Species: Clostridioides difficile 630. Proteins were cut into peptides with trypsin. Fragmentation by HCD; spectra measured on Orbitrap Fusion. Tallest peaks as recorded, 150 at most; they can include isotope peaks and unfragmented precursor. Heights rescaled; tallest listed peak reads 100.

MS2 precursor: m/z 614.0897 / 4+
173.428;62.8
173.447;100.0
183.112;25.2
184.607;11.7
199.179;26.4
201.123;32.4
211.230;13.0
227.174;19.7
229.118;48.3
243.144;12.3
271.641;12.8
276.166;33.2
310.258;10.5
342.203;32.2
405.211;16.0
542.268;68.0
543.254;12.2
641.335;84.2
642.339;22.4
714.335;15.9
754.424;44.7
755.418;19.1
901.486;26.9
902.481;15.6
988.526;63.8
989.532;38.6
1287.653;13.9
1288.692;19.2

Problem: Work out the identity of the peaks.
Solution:
- y2 +TR, 276.166
- y3 +E, 405.211
- y4 +H, 542.268
- y4++, 271.641
- y5 +V, 641.335
- y6 +I, 754.424
- y7 +F, 901.486
- y8 +S, 988.526
- y11 +DAL, 1287.653
- b2 +LD, 229.118
- b3 +I, 342.203
- a2, 201.123
- int IL-CO, 199.179
- int IL, 227.174
- int NK, 243.144
- y5 isotope, 642.339
- y7 isotope, 902.481
- y8 isotope, 989.532

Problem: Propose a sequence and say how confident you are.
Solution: {"LDILINKEQVDALSFIVHETR": "99%"}

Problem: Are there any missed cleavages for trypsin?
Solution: Cleavage did not occur after K7; the total is 1.

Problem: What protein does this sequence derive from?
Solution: Elongation factor 4 (lepA, Q182F4), residues 488 to 508.